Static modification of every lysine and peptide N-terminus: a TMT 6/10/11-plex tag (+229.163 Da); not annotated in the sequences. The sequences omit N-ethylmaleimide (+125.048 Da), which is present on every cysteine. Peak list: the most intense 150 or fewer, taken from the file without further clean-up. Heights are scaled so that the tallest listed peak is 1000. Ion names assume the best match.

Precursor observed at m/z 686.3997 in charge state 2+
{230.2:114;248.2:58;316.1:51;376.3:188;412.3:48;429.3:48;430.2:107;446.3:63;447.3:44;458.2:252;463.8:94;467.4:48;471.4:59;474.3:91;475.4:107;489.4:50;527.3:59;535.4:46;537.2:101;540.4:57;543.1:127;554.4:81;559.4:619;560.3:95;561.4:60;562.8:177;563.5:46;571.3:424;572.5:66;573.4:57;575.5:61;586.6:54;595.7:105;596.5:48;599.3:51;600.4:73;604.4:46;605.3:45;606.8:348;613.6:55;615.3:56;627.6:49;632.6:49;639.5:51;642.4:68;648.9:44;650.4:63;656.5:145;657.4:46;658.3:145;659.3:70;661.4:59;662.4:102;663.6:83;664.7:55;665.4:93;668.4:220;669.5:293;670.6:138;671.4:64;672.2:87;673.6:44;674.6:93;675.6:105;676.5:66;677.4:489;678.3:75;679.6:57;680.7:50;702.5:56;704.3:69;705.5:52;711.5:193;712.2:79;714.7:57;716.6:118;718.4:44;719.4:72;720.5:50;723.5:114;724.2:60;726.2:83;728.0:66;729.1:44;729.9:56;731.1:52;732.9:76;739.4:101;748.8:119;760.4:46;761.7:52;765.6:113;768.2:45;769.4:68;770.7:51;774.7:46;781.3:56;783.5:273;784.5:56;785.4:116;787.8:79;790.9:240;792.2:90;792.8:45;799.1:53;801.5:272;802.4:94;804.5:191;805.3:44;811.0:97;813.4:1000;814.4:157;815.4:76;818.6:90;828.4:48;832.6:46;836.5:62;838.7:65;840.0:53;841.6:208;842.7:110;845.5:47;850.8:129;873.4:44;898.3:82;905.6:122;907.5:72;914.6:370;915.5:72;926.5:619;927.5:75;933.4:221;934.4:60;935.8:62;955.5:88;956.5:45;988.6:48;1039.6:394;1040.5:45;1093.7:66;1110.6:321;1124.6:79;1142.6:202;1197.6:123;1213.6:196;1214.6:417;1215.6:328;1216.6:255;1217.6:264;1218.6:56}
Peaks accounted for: 446.3 [y4] | 559.4 [y5 +I] | 801.5 [y7 +IE] | 914.6 [y8 +L] | 458.2 [b1 +C] | 571.3 [b2 +L] | 813.4 [b4 +IE] | 926.5 [b5 +I] | 1039.6 [b6 +L] | 1110.6 [b7 +A] | 1197.6 [b8 +S] | 316.1 [y3-NH3] | 671.4 [y6-NH3] | 430.2 [a1] | 785.4 [a4] | 677.4 [precursor-H2O++] | 560.3 [y5 isotope] | 572.5 [b2 isotope] | 802.4 [y7 isotope] | 814.4 [b4 isotope] | 915.5 [y8 isotope] | 927.5 [b5 isotope] | 1040.5 [b6 isotope]
Shortlist:
* CLIEILASR - 0.99
Modifications: only the fixed ones
Calculated mass: 1370.7795 Da
Mass error: +3.9 ppm
Backbone bonds with an ion: 7 of 8
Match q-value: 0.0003
Precursor neutral mass: 1370.785 Da
Residues whose order the peaks leave open: I3-E4

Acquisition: Species sampled: Mus musculus. The sample was digested using trypsin. The measurements used LTQ Orbitrap Velos as the mass spectrometer and CID for fragmentation. Fragment m/z values are accurate only to about 0.5.